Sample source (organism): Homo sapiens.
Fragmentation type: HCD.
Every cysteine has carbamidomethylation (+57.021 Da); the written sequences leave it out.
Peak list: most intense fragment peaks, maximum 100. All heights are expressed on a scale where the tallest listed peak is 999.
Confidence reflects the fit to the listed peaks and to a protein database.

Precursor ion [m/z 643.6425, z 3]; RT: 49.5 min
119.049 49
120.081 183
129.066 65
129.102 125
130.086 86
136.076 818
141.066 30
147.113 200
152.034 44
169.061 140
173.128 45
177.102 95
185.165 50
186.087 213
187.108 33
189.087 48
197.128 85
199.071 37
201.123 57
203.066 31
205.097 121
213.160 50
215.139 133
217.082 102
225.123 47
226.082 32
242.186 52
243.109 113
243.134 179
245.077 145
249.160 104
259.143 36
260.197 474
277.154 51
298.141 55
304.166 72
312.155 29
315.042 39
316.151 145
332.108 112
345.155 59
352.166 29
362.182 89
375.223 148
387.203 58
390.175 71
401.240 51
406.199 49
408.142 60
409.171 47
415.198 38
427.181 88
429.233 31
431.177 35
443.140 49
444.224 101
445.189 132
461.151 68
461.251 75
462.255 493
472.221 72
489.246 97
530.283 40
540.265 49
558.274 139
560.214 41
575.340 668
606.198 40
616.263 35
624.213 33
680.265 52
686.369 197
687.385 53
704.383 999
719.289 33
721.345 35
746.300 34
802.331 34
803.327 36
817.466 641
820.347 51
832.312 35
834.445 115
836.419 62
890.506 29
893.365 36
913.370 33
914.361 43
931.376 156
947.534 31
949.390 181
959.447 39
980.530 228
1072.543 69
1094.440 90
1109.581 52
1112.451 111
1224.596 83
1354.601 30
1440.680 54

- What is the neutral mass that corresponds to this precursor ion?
  Mass (neutral) 1927.906 Da, computed as (m/z − 1.00728) × 3.

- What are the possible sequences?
  GQGFVSEDEYLEISDIK
Certainty: confident, 99%

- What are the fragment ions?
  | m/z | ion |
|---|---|
| 120.081 | F immonium |
| 129.102 | y1-H2O |
| 130.086 | y1-NH3 |
| 136.076 | Y immonium |
| 147.113 | y1 |
| 169.061 | b2-NH3 |
| 173.128 | internal IS-CO |
| 177.102 | internal GF-CO |
| 186.087 | b2 |
| 187.108 | internal VS |
| 189.087 | internal SE-CO |
| 199.071 | internal SE-H2O |
| 201.123 | internal IS |
| 203.066 | internal SD |
| 205.097 | internal GF |
| 215.139 | internal LE-CO |
| 217.082 | internal SE |
| 225.123 | internal LE-H2O |
| 226.082 | b3-NH3 |
| 242.186 | y2-H2O |
| 243.109 | b3 |
| 243.134 | internal LE |
| 245.077 | internal ED |
| 249.160 | internal YL-CO |
| 260.197 | y2 |
| 277.154 | internal YL |
| 298.141 | internal VSE-H2O |
| 304.166 | internal GFV |
| 316.151 | internal VSE |
| 332.108 | internal SED |
| 362.182 | a4 |
| 375.223 | y3 |
| 390.175 | b4 |
| 406.199 | internal EYL |
| 408.142 | internal DEY |
| 429.233 | internal ISDI |
| 431.177 | internal VSED |
| 445.189 | internal EISD |
| 461.151 | internal SEDE |
| 461.251 | a5 |
| 462.255 | y4 |
| 472.221 | b5-NH3 |
| 489.246 | b5 |
| 575.340 | y5 |
| 686.369 | y6-H2O |
| 704.383 | y6 |
| 802.331 | b8-H2O |
| 803.327 | b8-NH3 |
| 817.466 | y7 |
| 820.347 | b8 |
| 931.376 | b9-H2O |
| 949.390 | b9 |
| 980.530 | y8 |
| 1094.440 | b10-H2O |
| 1109.581 | y9 |
| 1112.451 | b10 |
| 1224.596 | y10 |
| 1440.680 | y12 |